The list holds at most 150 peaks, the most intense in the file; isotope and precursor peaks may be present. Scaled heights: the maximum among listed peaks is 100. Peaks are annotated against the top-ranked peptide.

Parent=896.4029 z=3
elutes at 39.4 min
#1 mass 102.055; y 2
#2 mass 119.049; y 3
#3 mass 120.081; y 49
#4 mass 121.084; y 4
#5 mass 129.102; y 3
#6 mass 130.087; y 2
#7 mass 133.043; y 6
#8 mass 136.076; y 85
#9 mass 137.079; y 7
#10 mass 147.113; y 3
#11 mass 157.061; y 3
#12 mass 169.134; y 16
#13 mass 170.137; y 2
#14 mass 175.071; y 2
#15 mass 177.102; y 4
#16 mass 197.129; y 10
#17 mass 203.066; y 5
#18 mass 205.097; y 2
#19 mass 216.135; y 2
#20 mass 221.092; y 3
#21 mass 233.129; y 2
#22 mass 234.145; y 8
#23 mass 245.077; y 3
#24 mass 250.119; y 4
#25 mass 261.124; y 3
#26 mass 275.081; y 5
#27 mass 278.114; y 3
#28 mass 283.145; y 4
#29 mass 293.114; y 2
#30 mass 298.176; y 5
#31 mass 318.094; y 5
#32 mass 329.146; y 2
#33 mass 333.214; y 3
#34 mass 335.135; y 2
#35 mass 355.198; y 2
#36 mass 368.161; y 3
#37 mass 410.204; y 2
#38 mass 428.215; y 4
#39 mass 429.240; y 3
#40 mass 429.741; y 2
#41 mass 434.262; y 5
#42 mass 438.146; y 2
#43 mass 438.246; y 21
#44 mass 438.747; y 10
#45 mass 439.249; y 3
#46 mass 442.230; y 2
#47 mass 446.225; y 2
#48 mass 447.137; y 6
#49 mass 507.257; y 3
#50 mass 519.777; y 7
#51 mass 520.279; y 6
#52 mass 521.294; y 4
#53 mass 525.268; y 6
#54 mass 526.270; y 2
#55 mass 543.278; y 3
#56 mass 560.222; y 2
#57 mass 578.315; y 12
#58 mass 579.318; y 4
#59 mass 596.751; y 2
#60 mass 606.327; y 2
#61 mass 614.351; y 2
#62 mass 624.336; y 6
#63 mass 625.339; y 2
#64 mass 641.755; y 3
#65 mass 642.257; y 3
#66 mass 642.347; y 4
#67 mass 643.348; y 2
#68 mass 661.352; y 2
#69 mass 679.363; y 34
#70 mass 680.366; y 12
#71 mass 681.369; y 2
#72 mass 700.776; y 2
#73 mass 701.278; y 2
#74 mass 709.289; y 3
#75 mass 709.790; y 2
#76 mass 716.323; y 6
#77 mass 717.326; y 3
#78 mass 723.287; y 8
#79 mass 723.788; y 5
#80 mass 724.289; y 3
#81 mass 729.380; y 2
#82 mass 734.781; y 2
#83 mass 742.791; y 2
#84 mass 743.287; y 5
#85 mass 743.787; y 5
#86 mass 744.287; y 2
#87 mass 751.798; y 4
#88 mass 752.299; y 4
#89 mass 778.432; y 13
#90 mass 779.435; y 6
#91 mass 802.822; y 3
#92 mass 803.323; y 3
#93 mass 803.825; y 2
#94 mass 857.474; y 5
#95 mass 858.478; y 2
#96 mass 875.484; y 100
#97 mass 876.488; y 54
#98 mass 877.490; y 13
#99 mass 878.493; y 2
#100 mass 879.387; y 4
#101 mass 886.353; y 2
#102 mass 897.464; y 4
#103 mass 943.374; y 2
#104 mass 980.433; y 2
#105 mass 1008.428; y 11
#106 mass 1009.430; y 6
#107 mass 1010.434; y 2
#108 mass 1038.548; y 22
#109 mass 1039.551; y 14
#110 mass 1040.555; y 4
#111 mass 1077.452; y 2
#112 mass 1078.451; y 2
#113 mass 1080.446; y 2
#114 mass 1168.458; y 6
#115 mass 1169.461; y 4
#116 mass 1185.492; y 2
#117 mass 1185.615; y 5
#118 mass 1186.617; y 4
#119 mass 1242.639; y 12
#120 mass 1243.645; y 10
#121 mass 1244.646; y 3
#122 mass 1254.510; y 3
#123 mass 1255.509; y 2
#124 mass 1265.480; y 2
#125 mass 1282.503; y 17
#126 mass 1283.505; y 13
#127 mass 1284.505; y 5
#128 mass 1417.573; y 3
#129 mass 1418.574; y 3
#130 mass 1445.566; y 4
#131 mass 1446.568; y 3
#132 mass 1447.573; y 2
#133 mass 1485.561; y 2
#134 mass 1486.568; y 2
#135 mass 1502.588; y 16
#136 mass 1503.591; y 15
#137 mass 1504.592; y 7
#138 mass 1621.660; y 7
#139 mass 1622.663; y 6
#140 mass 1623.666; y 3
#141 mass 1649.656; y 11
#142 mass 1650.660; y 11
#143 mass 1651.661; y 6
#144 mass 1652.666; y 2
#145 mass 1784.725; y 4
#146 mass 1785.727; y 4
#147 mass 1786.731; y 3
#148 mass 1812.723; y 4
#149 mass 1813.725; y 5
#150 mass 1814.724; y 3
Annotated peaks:
147.11 y1 +K
234.15 y2 +S
333.21 y3 +V
434.26 y4 +T
521.29 y5 +S
578.32 y6 +G
679.36 y7 +T
778.43 y8 +V
875.48 y9 +P
438.25 y9^2
1038.55 y10 +Y
519.78 y10^2
1185.62 y11 +F
1242.64 y12 +G
203.07 b2 +SD
318.09 b3 +D
447.14 b4 +E
560.22 b5 +I
716.32 b6 +R
879.39 b7 +Y
1008.43 b8 +E
1168.46 b9 +C[Carbamidomethyl]
1282.50 b10 +N
641.76 b10^2
1445.57 b11 +Y
723.29 b11^2
1502.59 b12 +G
751.80 b12^2
1649.66 b13 +F
1812.72 b14 +Y
129.10 y1-H2O
130.09 y1-NH3
216.14 y2-H2O
661.35 y7-H2O
857.47 y9-H2O
429.24 y9-H2O^2
1265.48 b10-NH3
1485.56 b12-NH3
742.79 b12-H2O^2
743.29 b12-NH3^2
175.07 a2
980.43 a8
1254.51 a10
1417.57 a11
1621.66 a13
1784.73 a14
169.13 internal PV-CO
177.10 internal GF-CO
197.13 internal PV
205.10 internal GF
221.09 internal YG
233.13 internal YP-CO
245.08 internal DE
250.12 internal NY-CO
261.12 internal YP
275.08 internal C[Carbamidomethyl]N
278.11 internal NY
293.11 internal YE
298.18 internal PVT
335.14 internal NYG
355.20 internal PVTG
368.16 internal YGF
438.15 internal C[Carbamidomethyl]NY
442.23 internal PVTGS
507.26 internal FYPV
543.28 internal PVTGST
102.06 imm. E
120.08 imm. F
133.04 imm. C(cam)
136.08 imm. Y
121.08 imm. F M+1
137.08 imm. Y M+1
170.14 internal PV-CO M+1
429.74 y9-H2O^2 M+1
438.75 y9^2 M+1
439.25 y9^2 M+2
520.28 y10^2 M+1
579.32 y6 M+1
642.26 b10^2 M+1
680.37 y7 M+1
681.37 y7 M+2
717.33 b6 M+1
723.79 b11^2 M+1
724.29 b11^2 M+2
743.79 b12-NH3^2 M+1
744.29 b12-NH3^2 M+2
752.30 b12^2 M+1
779.44 y8 M+1
858.48 y9-H2O M+1
876.49 y9 M+1
877.49 y9 M+2
878.49 y9 M+3
1009.43 b8 M+1
1010.43 b8 M+2
1039.55 y10 M+1
1040.56 y10 M+2
1169.46 b9 M+1
1186.62 y11 M+1
1243.65 y12 M+1
1244.65 y12 M+2
1255.51 a10 M+1
1283.51 b10 M+1
1284.51 b10 M+2
1418.57 a11 M+1
1446.57 b11 M+1
1447.57 b11 M+2
1486.57 b12-NH3 M+1
1503.59 b12 M+1
1504.59 b12 M+2
1622.66 a13 M+1
1623.67 a13 M+2
1650.66 b13 M+1
1651.66 b13 M+2
1652.67 b13 M+3
1785.73 a14 M+1
1786.73 a14 M+2
1813.73 b14 M+1
1814.72 b14 M+2
Top candidate: SDDEIRYEC[Carbamidomethyl]NYGFYPVTGSTVSK [0.99]
Monoisotopic mass: 2686.1857 Da
Error: +0.4 ppm
Share of listed intensity explained: 92%
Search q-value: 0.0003
Residues the ladder does not order: S1-D2

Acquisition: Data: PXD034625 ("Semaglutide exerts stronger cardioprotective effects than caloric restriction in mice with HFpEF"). Sample organism: Mus musculus. Experimental condition: material: blood plasma. The digestion used trypsin. Frag. method: HCD.